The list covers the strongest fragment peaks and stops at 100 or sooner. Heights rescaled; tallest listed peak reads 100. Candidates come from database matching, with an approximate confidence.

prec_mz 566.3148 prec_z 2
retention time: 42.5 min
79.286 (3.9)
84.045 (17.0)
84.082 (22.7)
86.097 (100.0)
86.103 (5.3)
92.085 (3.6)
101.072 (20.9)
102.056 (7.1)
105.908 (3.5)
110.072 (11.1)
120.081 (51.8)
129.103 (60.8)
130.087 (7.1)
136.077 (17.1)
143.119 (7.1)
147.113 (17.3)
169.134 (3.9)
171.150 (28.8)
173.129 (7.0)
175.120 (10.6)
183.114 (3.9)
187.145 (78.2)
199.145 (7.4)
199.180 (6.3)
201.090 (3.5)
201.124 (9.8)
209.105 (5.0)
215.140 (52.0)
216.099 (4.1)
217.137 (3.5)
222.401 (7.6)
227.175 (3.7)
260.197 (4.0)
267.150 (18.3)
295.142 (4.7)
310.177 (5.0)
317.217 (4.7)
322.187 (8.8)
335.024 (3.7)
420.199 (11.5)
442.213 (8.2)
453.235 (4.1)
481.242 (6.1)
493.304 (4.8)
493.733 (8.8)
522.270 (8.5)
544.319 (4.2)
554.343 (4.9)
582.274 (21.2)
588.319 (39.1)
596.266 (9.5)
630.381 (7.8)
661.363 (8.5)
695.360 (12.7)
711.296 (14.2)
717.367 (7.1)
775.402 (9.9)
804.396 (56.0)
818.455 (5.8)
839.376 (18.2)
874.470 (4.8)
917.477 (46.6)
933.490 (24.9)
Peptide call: TLISEPC[+71.0371]GIK
Confidence in the match: 0.75
Precursor neutral mass: 1130.615 Da
Fragment ions: 84.05 = imm. E-H2O, 84.08 = imm. K-NH3, 86.10 = imm. L/I, 102.06 = imm. E, 129.10 = y_1-H2O, 130.09 = y_1-NH3, 147.11 = y_1, 173.13 = internal IS-CO, 183.11 = internal IS-H2O, 187.15 = a_2, 199.18 = internal LI-CO, 201.12 = internal IS, 215.14 = b_2, 227.18 = internal LI, 260.20 = y_2, 317.22 = y_3, 442.21 = internal PC[+71.0371]GI, 588.32 = y_5, 717.37 = y_6, 804.40 = y_7, 917.48 = y_8

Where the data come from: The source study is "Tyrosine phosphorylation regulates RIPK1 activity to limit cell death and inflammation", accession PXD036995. Sample organism: Homo sapiens. Cleaved with trypsin. Recorded with HCD fragmentation (instrument: Orbitrap Fusion).